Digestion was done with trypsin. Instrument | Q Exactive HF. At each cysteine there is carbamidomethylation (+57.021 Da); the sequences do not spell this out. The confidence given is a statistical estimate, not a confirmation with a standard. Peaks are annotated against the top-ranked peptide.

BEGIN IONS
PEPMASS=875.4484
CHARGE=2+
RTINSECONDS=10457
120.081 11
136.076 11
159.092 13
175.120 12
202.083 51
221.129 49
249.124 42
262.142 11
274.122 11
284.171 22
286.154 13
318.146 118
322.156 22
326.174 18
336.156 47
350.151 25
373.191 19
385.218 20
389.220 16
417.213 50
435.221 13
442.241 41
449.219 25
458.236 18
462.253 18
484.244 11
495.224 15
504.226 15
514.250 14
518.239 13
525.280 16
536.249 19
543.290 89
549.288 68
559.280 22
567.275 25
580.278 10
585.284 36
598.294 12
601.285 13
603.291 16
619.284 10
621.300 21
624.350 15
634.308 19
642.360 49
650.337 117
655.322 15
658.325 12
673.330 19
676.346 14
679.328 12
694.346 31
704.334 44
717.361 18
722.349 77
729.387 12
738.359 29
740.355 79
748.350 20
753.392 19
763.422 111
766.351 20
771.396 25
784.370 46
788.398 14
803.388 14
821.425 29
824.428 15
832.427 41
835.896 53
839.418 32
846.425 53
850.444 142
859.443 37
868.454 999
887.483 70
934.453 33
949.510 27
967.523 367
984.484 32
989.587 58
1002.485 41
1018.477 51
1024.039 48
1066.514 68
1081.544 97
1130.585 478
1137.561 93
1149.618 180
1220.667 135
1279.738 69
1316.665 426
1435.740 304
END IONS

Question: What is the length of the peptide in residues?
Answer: It has 17 residues.

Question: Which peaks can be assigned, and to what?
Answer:
* 262.142 = y2
* 462.253 = y4
* 549.288 = y5
* 650.337 = y6
* 763.422 = y7
* 989.587 = y9
* 1149.618 = y10
* 1220.667 = y11
* 1435.740 = y14
* 202.083 = b2
* 601.285 = b7

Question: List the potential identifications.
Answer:
#1 SNIGGTACLLLTSTVDK - 90%